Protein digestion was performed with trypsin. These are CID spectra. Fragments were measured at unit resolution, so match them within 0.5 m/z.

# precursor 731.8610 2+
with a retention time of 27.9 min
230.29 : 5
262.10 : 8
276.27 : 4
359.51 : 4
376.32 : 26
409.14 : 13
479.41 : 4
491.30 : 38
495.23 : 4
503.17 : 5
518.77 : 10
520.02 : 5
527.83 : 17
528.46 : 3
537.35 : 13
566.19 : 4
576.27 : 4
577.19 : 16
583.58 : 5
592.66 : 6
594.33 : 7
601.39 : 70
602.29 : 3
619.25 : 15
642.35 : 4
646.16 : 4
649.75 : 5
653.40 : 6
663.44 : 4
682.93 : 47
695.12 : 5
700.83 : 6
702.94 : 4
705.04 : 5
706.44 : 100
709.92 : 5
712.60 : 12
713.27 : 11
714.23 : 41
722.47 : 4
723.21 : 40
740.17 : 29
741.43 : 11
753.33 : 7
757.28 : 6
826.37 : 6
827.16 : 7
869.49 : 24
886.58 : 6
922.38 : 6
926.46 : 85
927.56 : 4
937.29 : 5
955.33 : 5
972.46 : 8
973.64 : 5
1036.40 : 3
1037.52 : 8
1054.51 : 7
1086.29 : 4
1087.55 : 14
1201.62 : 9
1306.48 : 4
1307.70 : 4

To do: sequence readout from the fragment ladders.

Since the precursor at m/z 731.8610 has charge 2+, its neutral mass is 1461.707 Da.

y series, C-terminal end first, starting from the mass of water plus a proton (19.018):
y1 376.32: +357.30 = K(+229.16)
y2 491.30: +114.98 = D
y3 619.25: +127.95 = Q
y4 706.44: +87.19 = S
y5 869.49: +163.05 = Y
y6 926.46: +56.97 = G
y7 1054.51: +128.05 = Q
y8 1201.62: +147.11 = F
Last y ion to MH+: 261.09 = tentatively C(+57.02) + T, or F + N, or M(+15.99) + N, order unknown

b ions: N-terminus first, starting mass one proton (1.007):
b2 262.10: +261.09 = tentatively C(+57.02) + T, or F + N, or M(+15.99) + N, order unknown
b3 409.14: +147.04 = F
b4 537.35: +128.21 = Q
b5 594.33: +56.98 = G
b6 757.28: +162.95 = Y
b8 972.46: +215.18 = tentatively N + T, or Q + S, order unknown
b9 1087.55: +115.09 = D
The gap from the last b ion to the whole peptide (MH+, less water) is 357.15, which corresponds to K(+229.16)

What the steps support is [gap 261.09]FQGYSQDK[TMT6plex]; they leave the rest open.

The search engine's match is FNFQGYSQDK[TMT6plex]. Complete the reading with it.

261.09 = FN (calculated 261.111)
Total: 1461.709 Da calculated, 1461.707 Da from the precursor.

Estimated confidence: very high, 99%
Annotated peaks: b2 at 262.10, y1 at 376.32, b3 at 409.14, y2 at 491.30, y7-H2O++ at 518.77, y7++ at 527.83, b4 at 537.35, b5-H2O at 576.27, b5-NH3 at 577.19, b5 at 594.33, y8++ or y3-H2O at 601.39, y3 at 619.25, y4 at 706.44, prec-H2O++ at 723.21, b6 at 757.28, b7-H2O at 826.37, y5 at 869.49, y6 at 926.46, y6 13C at 927.56, b8-NH3 at 955.33, b8 at 972.46, b8 13C at 973.64, y7-NH3 at 1037.52, y7 at 1054.51, b9 at 1087.55, y8 at 1201.62